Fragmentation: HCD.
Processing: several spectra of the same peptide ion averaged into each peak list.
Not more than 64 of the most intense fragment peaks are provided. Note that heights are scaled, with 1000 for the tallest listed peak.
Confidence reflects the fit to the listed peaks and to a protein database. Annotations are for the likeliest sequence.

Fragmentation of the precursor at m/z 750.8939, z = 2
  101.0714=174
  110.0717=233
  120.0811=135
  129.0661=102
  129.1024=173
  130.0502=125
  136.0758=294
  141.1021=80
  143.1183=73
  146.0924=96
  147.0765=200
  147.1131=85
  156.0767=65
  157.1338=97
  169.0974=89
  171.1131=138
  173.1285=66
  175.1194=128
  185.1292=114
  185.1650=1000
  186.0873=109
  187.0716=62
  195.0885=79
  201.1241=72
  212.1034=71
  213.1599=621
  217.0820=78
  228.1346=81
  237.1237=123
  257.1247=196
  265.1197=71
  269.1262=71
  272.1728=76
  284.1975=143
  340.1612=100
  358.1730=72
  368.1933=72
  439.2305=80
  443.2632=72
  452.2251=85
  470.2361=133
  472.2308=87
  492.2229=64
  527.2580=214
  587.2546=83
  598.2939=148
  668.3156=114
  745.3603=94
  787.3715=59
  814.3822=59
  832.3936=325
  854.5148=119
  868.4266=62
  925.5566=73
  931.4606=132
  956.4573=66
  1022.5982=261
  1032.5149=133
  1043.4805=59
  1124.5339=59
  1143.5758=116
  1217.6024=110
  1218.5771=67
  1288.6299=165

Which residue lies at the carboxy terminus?
Glutamine [Q].

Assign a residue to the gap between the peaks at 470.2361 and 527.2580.
That is a gap of 57.0219, so it matches glycine (G) (residue mass 57.0215).

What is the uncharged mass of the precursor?
The neutral mass is 1499.773 Da, from (m/z − 1.00728) × 2.

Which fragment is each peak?
147.0765 [y_1+ +Q] | 470.2361 [y_4+ +HSV] | 527.2580 [y_5+ +G] | 598.2939 [y_6+ +A] | 745.3603 [y_7+ +F] | 832.3936 [y_8+ +S] | 931.4606 [y_9+ +V] | 1032.5149 [y_10+ +T] | 1217.6024 [y_12+ +GQ] | 1288.6299 [y_13+ +A] | 213.1599 [b_2+ +IV] | 284.1975 [b_3+ +A] | 129.0661 [y_1-H2O+] | 130.0502 [y_1-NH3+] | 228.1346 [y_2-H2O+] | 452.2251 [y_4-H2O+] | 814.3822 [y_8-H2O+] | 185.1650 [a_2+] | 143.1183 [internal VA-CO] | 171.1131 [internal VA] | 173.1285 [internal TV-CO] | 186.0873 [internal GQ] | 195.0885 [internal GH] | 201.1241 [internal TV] | 257.1247 [internal AGQ] | 358.1730 [internal AGQT] | 101.0714 [Q immonium] | 110.0717 [H immonium] | 120.0811 [F immonium]

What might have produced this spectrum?
IVAGQTVSFAGHSVQ
Conf.: high
Also possible: nothing close

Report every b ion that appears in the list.
b2 and b3.

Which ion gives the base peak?
At m/z 185.1650 the ion is a_2+, which denotes the first 2 residues (IV), charge 1+, minus CO.